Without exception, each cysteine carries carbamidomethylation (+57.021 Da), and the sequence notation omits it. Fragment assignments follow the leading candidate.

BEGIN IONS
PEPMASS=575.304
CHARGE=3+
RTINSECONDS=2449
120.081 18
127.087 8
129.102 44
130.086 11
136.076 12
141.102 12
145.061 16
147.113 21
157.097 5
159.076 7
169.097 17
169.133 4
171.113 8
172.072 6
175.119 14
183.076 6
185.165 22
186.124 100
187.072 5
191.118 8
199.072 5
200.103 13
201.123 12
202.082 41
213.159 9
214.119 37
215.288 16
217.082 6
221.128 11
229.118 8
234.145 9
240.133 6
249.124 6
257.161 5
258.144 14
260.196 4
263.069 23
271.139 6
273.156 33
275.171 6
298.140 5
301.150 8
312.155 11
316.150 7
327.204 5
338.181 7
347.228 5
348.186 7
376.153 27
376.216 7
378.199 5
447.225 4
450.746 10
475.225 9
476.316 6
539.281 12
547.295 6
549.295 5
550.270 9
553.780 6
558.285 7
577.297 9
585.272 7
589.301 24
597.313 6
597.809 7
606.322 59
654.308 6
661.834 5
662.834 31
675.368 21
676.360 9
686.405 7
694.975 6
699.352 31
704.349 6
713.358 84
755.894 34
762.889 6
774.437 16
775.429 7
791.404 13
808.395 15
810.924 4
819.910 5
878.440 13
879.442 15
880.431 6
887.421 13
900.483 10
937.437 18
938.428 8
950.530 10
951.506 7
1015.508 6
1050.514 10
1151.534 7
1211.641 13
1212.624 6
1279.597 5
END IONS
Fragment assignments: y(1)-H2O (129.102) | y(1)-NH3 (130.086) | y(1) (147.113) | a(2) (186.124) | b(2) (214.119) | y(2) (234.145) | int. PVD (312.155) | b(3) (327.204) | y(3) (348.186) | y(8)²⁺ (450.746) | y(11)-H2O²⁺ (597.313) | y(11)-NH3²⁺ (597.809) | y(11)²⁺ (606.322) | y(12)-H2O²⁺ (661.834) | y(13)²⁺ (699.352) | y(14)²⁺ (755.894) | y(8) (900.483) | y(9) (1015.508) | y(11) (1211.641)
Peptide call: NVIGEPVDERGPINSK (99%)
Monoisotopic mass: 1722.8901 Da
Precursor neutral mass: 1722.890 Da
Cleavage: one end was not made by the enzyme
Order taken from the database: N1-V2, G4-E5, P6-V7, E9-I13

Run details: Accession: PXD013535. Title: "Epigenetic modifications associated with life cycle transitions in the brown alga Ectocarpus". The sample analysed here came from Ectocarpus siliculosus. Sample conditions: strain: Ec32; material: histones from isolated nuclei; extract: acid-extracted histones, SDS-PAGE gel band, protease digest. Proteins were digested with trypsin. Measured on Q Exactive HF-X (HCD).